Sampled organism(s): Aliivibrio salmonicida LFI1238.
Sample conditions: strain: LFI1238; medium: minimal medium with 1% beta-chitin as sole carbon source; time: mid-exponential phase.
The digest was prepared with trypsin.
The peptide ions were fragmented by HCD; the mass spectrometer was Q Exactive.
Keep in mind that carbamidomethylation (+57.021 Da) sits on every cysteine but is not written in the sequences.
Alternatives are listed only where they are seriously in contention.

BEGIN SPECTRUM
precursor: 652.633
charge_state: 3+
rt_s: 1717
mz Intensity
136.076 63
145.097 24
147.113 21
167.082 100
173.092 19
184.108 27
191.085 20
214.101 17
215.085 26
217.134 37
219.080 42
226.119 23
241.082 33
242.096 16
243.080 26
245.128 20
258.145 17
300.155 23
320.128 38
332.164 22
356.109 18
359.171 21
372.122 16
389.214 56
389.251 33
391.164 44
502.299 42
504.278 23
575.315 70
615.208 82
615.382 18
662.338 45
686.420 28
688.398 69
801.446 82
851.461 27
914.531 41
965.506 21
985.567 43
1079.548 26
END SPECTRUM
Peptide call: QMEEDPFNNYLADNKK (99%)
Theoretical neutral mass: 1954.8731 Da
Cleavages seen: 9 of 15
From protein: 30S ribosomal protein S1 (rpsA, B6EIY0)
Location: 435-450
Fragment matches:
147.113  y1+
389.251  y3+
504.278  y4+
575.315  y5+
688.398  y6+
851.461  y7+
965.506  y8+
1079.548  y9+
662.338  y11++
242.096  b2-H2O+
243.080  b2-NH3+
372.122  b3-NH3+
615.208  b5-H2O+
300.155  internal-LAD
359.171  internal-PFN
136.076  imm Y
Looks chimeric with: TAM[Oxidation]AIDAIINQK [z=2] - b2+ 173.092, b3+ 320.128, y3+ 389.214, b4+ 391.164, y4+ 502.299, y5+ 615.382, y6+ 686.420, y7+ 801.446, y8+ 914.531, y9+ 985.567